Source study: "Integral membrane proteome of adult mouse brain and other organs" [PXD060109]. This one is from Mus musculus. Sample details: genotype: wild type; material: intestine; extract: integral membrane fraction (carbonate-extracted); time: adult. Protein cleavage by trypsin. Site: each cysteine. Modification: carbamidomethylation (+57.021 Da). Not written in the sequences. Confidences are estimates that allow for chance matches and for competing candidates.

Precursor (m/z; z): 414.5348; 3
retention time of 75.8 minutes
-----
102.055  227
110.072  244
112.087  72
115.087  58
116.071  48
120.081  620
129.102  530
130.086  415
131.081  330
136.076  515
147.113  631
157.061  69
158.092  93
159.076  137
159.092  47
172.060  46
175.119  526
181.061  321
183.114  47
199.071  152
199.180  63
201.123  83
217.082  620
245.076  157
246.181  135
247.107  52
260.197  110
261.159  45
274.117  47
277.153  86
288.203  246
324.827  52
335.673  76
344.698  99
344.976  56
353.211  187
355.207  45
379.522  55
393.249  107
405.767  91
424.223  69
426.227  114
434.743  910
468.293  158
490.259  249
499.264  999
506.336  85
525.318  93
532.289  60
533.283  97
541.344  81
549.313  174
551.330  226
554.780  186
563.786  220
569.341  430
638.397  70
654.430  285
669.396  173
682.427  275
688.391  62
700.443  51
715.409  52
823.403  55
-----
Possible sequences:
#1 DEEYRNFLR | very high, 99%
Elemental formula: C54H80N16O18; Precursor mass error: -0.9 ppm; Matched intensity: 50%; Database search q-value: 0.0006; Species: Mus musculus
Assigned peaks: 175.119: y1, 288.203: y2, 549.313: y4, 353.211: y5++, 434.743: y6++, 499.264: y7++, 563.786: y8++, 245.076: b2, 158.092: y1-NH3, 532.289: y4-NH3, 688.391: y5-NH3, 344.698: y5-NH3++, 426.227: y6-NH3++, 490.259: y7-H2O++, 554.780: y8-H2O++, 217.082: a2, 261.159: internal FL, 102.055: imm E, 112.087: imm R-NH3, 120.081: imm F, 136.076: imm Y